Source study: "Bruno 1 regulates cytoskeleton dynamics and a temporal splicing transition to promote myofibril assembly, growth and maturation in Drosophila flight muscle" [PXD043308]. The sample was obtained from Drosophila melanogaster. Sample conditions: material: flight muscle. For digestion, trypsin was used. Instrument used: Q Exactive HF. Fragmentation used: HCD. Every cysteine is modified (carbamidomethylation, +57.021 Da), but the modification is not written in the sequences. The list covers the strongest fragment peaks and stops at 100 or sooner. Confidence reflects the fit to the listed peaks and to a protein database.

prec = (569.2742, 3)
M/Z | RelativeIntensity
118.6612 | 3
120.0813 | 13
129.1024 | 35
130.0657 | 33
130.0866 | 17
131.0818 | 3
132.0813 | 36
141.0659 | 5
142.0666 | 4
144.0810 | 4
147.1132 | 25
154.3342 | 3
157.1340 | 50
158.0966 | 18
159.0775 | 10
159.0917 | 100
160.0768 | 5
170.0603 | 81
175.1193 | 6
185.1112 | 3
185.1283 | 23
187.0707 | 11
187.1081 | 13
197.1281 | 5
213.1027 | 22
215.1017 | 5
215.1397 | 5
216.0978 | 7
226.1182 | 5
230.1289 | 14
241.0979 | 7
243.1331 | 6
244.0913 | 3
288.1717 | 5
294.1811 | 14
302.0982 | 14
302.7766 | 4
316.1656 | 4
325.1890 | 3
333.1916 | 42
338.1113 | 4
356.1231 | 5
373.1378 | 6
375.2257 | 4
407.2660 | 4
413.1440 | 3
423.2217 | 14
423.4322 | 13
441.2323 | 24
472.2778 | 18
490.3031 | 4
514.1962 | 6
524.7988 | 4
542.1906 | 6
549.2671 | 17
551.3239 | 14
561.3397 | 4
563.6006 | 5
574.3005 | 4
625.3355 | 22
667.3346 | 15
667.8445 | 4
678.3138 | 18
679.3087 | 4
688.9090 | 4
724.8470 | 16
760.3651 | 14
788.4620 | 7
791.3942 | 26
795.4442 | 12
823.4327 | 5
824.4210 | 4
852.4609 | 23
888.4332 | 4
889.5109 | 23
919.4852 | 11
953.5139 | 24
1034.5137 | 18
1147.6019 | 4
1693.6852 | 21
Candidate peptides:
1. WADGEIDKIESEWK (99%)
Modified residues: none
Explained intensity: 37%
Bonds covered: 11 of 13
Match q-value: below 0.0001
Source protein: ATP synthase subunit b, mitochondrial (ATPsynB, Q94516)
Location: 113-126
Taxon: Drosophila melanogaster
Precursor neutral mass: 1704.801 Da
Assigned peaks: 129.1024 y1-H2O+; 130.0866 y1-NH3+; 147.1132 y1+; 159.0917 immonium W; 230.1289 a2+; 244.0913 int. ADG; 302.0982 int. DGE; 316.1656 y2-NH3+; 333.1916 y2+; 373.1378 int. ADGE; 549.2671 y4+; 563.6006 parent-NH3+++; 574.3005 y9++; 667.3346 y11++; 678.3138 y5+; 724.8470 y12++; 760.3651 y13++; 791.3942 y6+; 919.4852 y7+; 1034.5137 y8+; 1147.6019 y9+
Probably co-isolated: ALTGGIAM[Oxidation]LFK/2 at m/z 569.32, with 185.1283 b2+; 294.1811 y2+; 407.2660 y3+; 625.3355 y5+; 795.4442 y7+; 852.4609 y8+; 953.5139 y9+